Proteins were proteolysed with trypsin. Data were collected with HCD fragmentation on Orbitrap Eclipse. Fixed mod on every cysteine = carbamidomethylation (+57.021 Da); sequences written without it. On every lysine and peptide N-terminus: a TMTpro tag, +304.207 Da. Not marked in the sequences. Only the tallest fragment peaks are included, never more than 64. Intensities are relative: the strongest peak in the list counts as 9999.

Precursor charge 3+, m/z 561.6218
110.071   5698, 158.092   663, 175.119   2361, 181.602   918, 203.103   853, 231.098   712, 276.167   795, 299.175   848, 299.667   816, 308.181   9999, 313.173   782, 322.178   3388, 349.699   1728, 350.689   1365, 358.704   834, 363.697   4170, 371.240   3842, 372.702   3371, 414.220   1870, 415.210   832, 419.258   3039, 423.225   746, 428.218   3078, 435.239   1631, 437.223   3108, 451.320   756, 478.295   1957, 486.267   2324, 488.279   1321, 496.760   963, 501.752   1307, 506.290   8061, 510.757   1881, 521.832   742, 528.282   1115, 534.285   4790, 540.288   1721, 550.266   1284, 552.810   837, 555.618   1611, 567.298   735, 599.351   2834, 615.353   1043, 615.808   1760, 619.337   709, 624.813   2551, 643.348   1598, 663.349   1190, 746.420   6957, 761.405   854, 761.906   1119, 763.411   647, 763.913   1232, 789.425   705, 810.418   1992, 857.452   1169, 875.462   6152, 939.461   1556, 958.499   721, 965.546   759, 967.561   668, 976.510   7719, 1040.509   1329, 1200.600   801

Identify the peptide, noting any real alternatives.
NSHTEFLDIM[Oxidation]R, near certain, 99%

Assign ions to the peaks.
110.071 is H immonium | 158.092 is y1-NH3 | 175.119 is y1 | 203.103 is internal TE-CO | 231.098 is internal TE | 313.173 is b3-H2O(2+) | 322.178 is b3(2+) | 363.697 is b4-H2O(2+) | 371.240 is y3-CH4SO | 372.702 is b4(2+) | 419.258 is b1 | 428.218 is b5-H2O(2+) | 435.239 is y3 | 437.223 is b5(2+) | 478.295 is a2 | 486.267 is y4-CH4SO | 488.279 is b2-H2O | 501.752 is b6-H2O(2+) | 506.290 is b2 | 510.757 is b6(2+) | 540.288 is precursor-CH4SO(3+) | 550.266 is y4 | 555.618 is precursor-H2O(3+) | 567.298 is b7(2+) | 599.351 is y5-CH4SO | 615.353 is a3 | 615.808 is b8-H2O(2+) | 624.813 is b8(2+) | 643.348 is b3 | 663.349 is y5 | 746.420 is y6-CH4SO | 810.418 is y6 | 875.462 is y7-CH4SO | 939.461 is y7 | 976.510 is y8-CH4SO | 1040.509 is y8 | 1200.600 is y10-CH4SO

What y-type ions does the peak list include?
y1, y3, y4, y5, y6, y7 and y8.

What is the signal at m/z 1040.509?
m/z 1040.509 corresponds to y8, i.e. the last 8 residues (TEFLDIMR), charge 1+.

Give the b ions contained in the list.
b1, b2, b3, b4, b5, b6, b7 and b8.